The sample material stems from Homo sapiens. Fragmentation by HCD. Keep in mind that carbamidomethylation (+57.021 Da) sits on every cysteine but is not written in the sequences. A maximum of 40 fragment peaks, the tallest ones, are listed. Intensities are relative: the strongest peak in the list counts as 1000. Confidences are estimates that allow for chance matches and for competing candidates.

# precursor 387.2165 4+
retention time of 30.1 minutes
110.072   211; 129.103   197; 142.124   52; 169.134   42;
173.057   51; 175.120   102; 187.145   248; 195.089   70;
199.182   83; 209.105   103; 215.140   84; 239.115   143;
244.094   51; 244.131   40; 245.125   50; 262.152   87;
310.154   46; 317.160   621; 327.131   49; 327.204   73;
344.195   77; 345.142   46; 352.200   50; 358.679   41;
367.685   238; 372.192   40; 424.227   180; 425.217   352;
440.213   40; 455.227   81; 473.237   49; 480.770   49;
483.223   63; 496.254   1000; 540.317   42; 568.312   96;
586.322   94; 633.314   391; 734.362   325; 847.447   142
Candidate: IKDGATILTHAYSR
Certainty: 0.99
Not ruled out: none found
Share of listed intensity explained: 84% | Backbone bonds with an ion: 8 of 13 | Source protein: Translation initiation factor eIF2B subunit alpha (EIF2B1, Q14232) | Residues the ladder does not order: I1-T6
Ion assignments:
110.072   211 (H immonium); 129.103   197 (?); 142.124   52 (?); 169.134   42 (?);
173.057   51 (internal-DG); 175.120   102 (y_1); 187.145   248 (internal-TI-CO); 195.089   70 (?);
199.182   83 (?); 209.105   103 (internal-HA); 215.140   84 (internal-TI); 239.115   143 (internal-TH);
244.094   51 (internal-DGA); 244.131   40 (internal-KD); 245.125   50 (y_2-NH3); 262.152   87 (y_2);
310.154   46 (internal-THA); 317.160   621 (y_5 2+); 327.131   49 (?); 327.204   73 (?);
344.195   77 (?); 345.142   46 (internal-DGAT); 352.200   50 (internal-LTH); 358.679   41 (y_6-H2O 2+);
367.685   238 (y_6 2+); 372.192   40 (internal-KDGA); 424.227   180 (y_7 2+); 425.217   352 (y_3);
440.213   40 (?); 455.227   81 (?); 473.237   49 (?); 480.770   49 (y_8 2+);
483.223   63 (?); 496.254   1000 (y_4); 540.317   42 (?); 568.312   96 (b_6-H2O);
586.322   94 (b_6); 633.314   391 (y_5); 734.362   325 (y_6); 847.447   142 (y_7)